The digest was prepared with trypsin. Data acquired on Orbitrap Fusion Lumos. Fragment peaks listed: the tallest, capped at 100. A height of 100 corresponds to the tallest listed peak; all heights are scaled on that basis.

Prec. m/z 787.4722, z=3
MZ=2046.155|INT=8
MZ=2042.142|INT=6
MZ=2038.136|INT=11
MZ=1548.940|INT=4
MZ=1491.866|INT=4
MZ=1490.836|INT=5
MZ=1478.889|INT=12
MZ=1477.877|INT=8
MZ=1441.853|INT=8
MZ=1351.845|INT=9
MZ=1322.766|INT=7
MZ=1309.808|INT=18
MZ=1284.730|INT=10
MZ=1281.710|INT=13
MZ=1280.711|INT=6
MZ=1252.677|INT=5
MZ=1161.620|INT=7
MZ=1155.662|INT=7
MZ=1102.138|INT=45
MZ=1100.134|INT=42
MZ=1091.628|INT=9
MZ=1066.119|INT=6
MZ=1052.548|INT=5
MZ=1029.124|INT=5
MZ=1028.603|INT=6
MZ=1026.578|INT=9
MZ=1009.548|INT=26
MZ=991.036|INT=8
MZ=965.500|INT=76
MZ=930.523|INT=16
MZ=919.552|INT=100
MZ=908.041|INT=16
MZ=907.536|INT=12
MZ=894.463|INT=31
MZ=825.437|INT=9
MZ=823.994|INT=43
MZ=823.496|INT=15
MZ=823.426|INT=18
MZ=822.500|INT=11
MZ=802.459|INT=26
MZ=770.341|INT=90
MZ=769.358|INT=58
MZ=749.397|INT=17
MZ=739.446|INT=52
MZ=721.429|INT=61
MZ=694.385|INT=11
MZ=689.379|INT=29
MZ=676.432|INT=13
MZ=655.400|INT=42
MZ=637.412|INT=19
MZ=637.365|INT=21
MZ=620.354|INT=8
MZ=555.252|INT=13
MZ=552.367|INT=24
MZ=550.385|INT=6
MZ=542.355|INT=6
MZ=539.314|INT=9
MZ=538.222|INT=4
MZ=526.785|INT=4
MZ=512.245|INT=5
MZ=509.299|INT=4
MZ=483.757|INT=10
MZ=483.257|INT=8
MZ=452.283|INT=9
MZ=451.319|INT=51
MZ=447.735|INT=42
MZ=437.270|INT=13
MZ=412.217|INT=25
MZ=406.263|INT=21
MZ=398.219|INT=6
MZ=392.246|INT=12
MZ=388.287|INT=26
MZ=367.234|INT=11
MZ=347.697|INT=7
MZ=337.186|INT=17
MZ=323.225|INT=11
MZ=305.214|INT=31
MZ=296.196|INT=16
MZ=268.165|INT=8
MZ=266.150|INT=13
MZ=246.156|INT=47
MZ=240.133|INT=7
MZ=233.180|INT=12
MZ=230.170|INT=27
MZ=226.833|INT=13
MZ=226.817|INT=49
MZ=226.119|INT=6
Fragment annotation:
- 451.319: y1
- 550.385: y2
- 637.412: y3
- 822.500: y5
- 919.552: y6
- 1351.845: y7
- 676.432: y7^2
- 392.246: b1
- 620.354: b3
- 749.397: b4
- 1009.548: b6
- 1441.853: b7
- 721.429: b7^2
- 305.214: tag ion
Possible peptides:
1. (+304.21)-SVEEFIK(+304.21)PGQSVK(+304.21)	0.99
Mods: a TMTpro tag on the N-terminus, a TMTpro tag on K7 and a TMTpro tag on K13
Calculated monoisotopic mass: 2359.3933 Da
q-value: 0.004
Source protein: Small ribosomal subunit protein bS1 (rpsA, Q6MP05)
Protein's organism: Bdellovibrio bacteriovorus
Precursor neutral mass: 2359.395 Da